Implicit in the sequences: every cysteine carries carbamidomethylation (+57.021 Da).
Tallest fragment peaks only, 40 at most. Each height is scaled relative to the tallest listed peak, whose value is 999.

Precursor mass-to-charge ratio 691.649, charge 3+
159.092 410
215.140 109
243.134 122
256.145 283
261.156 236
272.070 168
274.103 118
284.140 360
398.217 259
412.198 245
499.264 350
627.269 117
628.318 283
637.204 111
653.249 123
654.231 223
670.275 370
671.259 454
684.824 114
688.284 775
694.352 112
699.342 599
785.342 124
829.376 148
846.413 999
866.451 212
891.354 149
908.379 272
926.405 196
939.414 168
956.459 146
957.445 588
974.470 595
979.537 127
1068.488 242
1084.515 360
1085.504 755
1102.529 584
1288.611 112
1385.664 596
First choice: QCK[Carbamyl]NNPWQQFAETHNK
Match confidence: tentative, 60%
Other candidates: [Carbamyl]-QCKNNPWQQFAETHNK, doubtful, 20%
Protein: 30S ribosomal protein S1 (rpsA, A0A144M1H7)
Residues: 348-363
Species: Enterobacter cloacae
Explained peaks under the best match: 846.413 y7, 688.284 b5, 1085.504 y9-17, 699.342 y6, 1385.664 y11, 974.470 y8, 957.445 y8-17, 1102.529 y9, 671.259 b5-17, 159.092 immonium W, 670.275 b5-18, 1084.515 y9-18, 284.140 internal PW, 499.264 y4, 256.145 internal PW-28, 398.217 y3, 412.198 internal PWQ, 261.156 y2, 272.070 b2-17, 956.459 y8-18, 785.342 b6, 684.824 y11-17^2, 1288.611 y10

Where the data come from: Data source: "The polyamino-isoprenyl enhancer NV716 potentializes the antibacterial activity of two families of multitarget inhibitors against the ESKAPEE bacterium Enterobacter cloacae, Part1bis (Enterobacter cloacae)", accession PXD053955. The biological source of the sample is Enterobacter cloacae. Proteolysis: trypsin. Acquired on Q Exactive Plus. Charge deconvolution was applied to those fragments whose charge was readable.